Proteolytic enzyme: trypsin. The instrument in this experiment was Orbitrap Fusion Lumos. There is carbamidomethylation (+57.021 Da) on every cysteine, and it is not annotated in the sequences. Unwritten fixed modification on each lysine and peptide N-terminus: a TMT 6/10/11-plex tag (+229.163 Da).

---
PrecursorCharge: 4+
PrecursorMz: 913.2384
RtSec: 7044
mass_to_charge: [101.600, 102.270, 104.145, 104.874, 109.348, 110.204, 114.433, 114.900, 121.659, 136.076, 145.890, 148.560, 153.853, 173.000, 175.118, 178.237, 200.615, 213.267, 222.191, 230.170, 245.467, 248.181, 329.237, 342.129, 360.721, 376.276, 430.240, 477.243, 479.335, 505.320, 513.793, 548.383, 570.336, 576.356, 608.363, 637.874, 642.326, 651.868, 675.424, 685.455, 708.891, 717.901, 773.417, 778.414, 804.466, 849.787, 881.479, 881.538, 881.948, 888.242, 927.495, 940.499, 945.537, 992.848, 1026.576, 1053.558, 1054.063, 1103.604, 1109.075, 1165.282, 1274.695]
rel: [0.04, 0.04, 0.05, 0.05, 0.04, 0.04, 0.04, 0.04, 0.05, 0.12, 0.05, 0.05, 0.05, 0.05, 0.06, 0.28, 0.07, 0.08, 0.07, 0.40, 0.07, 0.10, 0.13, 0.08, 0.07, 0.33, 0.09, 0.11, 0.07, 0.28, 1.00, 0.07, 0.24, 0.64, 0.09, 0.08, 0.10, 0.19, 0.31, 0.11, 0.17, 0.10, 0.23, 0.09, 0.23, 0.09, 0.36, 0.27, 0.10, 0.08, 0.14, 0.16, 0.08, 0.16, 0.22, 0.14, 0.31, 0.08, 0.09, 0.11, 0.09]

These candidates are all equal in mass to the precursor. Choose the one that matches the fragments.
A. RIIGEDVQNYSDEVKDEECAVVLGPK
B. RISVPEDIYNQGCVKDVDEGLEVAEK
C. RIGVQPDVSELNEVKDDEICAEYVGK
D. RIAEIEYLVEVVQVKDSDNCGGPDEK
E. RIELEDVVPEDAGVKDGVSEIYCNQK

Chosen: B (RISVPEDIYNQGCVKDVDEGLEVAEK). Counting the matched b and y ions gives 1 for A, 15 for B, 1 for C, 3 for D and 3 for E.

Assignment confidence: secure, 99%
Fragment matches:
376.276 y1
505.320 y2
576.356 y3
675.424 y4
804.466 y5
1103.604 y8
1053.558 y15^2
685.455 b4
1026.576 b7
513.793 b7^2
570.336 b8^2
651.868 b9^2
708.891 b10^2
778.414 b16^3
849.787 b18^3
1109.075 y16-NH3^2
342.129 internal PED
136.076 immonium Y
230.170 tag ion
1054.063 y15^2 13C